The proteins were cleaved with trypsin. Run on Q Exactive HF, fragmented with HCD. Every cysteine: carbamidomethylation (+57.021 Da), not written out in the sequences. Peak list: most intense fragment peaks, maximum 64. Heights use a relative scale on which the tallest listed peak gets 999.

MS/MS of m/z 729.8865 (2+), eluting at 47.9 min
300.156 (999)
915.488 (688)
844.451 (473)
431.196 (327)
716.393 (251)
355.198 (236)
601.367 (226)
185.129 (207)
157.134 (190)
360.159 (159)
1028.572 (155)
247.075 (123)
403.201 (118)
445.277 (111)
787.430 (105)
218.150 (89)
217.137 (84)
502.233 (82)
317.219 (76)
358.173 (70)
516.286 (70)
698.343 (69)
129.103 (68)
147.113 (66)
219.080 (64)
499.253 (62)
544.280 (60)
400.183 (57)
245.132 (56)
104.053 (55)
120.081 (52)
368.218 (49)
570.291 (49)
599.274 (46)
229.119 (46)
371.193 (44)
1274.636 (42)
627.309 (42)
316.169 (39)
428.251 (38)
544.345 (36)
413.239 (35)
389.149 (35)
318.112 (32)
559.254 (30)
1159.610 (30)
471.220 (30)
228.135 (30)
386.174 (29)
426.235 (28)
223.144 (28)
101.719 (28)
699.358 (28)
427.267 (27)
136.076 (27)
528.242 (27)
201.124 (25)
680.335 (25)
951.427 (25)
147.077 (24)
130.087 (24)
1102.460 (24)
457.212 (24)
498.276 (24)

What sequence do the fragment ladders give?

The precursor is at m/z 729.8865, its charge is 2+, and its neutral mass is 1457.758 Da.

y-ion ladder, read starting at the C-terminus, from H2O plus a proton (19.018):
y1 147.113: +128.095 = K
y2 218.150: +71.037 = A
y3 317.219: +99.069 = V
y4 445.277: +128.058 = Q
y5 544.345: +99.068 = V
y6 601.367: +57.022 = G
y7 716.393: +115.026 = a mass that would fit D
y8 787.430: +71.037 = A
y9 844.451: +57.021 = G
y10 915.488: +71.037 = A
y11 1028.572: +113.084 = L/I
y12 1159.610: +131.038 = M
y13 1274.636: +115.026 = D
The gap from the last y ion to the whole peptide (MH+) is 184.13, which corresponds to tentatively A + L/I, order unknown

We read the b series from the N-terminus, starting from a proton (1.007):
b2 185.129: +184.122 = tentatively A + L/I, order unknown
b3 300.156: +115.027 = D
b4 431.196: +131.040 = M
b5 544.280: +113.084 = L/I

Reading, N- to C-terminus: <184.122>DMLAGA<115.026>GVQVAK (unresolved stretches are given as masses). Mass does not tell L from I, so L stands for either.

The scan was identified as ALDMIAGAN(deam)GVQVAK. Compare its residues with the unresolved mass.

184.122 = AL (calculated 184.121)
115.026 = N(deam) (calculated 115.027)
Whole peptide: calculated 1457.755 Da, measured 1457.758.

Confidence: 0.99
Fragment ions:
147.11  y1
218.15  y2
317.22  y3
445.28  y4
544.35  y5
601.37  y6
716.39  y7
787.43  y8
844.45  y9
915.49  y10
1028.57  y11
1159.61  y12
1274.64  y13
185.13  b2
300.16  b3
431.20  b4
544.28  b5
129.10  y1-H2O
130.09  y1-NH3
201.12  y2-NH3
427.27  y4-H2O
428.25  y4-NH3
157.13  a2
403.20  a4
516.29  a5
217.14  internal-MI-CO
219.08  internal-DM-CO
228.14  internal-VQ
229.12  internal-LD
245.13  internal-MI
247.08  internal-DM
316.17  internal-MIA
360.16  internal-LDM
400.18  internal-N(deam)GVQ
104.05  imm. M